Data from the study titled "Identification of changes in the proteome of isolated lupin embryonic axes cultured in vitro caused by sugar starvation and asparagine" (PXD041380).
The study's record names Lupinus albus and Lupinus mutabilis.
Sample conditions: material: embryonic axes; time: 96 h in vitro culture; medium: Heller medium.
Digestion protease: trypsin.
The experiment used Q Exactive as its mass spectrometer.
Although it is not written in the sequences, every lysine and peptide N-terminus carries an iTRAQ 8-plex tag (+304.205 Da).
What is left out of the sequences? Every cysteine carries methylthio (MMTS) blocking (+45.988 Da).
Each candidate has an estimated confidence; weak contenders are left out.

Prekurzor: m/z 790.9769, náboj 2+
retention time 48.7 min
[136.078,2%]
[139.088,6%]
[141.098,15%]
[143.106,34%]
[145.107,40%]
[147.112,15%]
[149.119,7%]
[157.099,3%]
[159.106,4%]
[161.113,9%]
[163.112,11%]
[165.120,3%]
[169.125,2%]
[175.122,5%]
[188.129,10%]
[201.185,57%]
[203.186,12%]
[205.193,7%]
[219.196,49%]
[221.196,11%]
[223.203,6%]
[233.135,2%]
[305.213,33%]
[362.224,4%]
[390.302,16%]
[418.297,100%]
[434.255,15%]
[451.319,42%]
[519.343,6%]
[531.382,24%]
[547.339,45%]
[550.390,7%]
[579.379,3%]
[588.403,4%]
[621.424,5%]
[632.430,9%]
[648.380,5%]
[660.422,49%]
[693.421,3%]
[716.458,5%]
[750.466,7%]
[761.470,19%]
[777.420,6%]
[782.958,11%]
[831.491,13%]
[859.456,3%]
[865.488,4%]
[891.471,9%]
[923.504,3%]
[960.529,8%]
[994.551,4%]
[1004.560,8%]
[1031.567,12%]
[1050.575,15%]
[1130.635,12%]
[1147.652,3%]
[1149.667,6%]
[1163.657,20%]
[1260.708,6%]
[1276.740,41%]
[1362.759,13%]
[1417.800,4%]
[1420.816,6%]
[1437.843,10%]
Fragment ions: 451.319: y1 | 550.390: y2 | 621.424: y3 | 750.466: y4 | 865.488: y5 | 1050.575: y7 | 1163.657: y8 | 418.297: b1 | 531.382: b2 | 588.403: b3 | 716.458: b4 | 831.491: b5 | 960.529: b6 | 1031.567: b7 | 1130.635: b8 | 390.302: a1 | 305.213: tag ion
Best hit: IIGQDEAVK
Certainty: confident
Modified residues: only the fixed ones | Elemental formula: C56[13C]14H121N17[15N]2O21 | Share of listed intensity explained: 35% | Bond coverage: 8 of 8 | Observed mass: 1579.939 Da